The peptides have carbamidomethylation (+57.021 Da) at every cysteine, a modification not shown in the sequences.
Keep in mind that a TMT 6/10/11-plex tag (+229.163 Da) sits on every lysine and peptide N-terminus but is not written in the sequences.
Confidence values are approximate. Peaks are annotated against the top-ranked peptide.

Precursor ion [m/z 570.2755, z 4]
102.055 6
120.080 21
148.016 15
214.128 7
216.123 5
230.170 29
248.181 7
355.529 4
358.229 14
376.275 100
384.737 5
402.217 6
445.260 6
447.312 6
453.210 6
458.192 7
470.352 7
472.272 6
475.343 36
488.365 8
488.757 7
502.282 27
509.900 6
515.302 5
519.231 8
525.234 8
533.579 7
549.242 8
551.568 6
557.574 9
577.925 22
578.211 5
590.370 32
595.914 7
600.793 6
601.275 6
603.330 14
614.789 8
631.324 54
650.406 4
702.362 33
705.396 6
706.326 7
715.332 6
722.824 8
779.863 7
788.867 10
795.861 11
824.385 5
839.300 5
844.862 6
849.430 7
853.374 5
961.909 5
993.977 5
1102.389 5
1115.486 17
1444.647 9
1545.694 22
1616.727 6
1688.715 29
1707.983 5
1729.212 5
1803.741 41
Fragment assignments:
376.275 → y1 +K
475.343 → y2 +V
590.370 → y3 +D
705.396 → y4 +D
715.332 → y10^2+
788.867 → y11^2+ +F
824.385 → y12^2+ +A
358.229 → b1 +Q
445.260 → b2 +S
502.282 → b3 +G
631.324 → b4 +E
702.362 → b5 +A
849.430 → b6 +F
1115.486 → b8 +VE(ca)
1444.647 → b11 +LES
1688.715 → b13 +ED
1803.741 → b14 +D
706.326 → y10-H2O^2+
779.863 → y11-H2O^2+
603.330 → a4
102.055 → imm. E
120.080 → imm. F
230.170 → intact tag
Peptide: QSGEAFVELESEDDVK with a calcium ion in place of two protons (+37.947 Da) (unlocalised) [90%]
Protein: Heterogeneous nuclear ribonucleoprotein F (Hnrnpf, Q9Z2X1)

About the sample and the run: The sample analysed here came from Mus musculus. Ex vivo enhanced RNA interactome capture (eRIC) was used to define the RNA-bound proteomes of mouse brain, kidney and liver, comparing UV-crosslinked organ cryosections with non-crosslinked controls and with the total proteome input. Sample conditions: strain: C57BL/6J; genotype: wild type. Cleavage enzyme: trypsin. Instrument of acquisition: Orbitrap Fusion Lumos.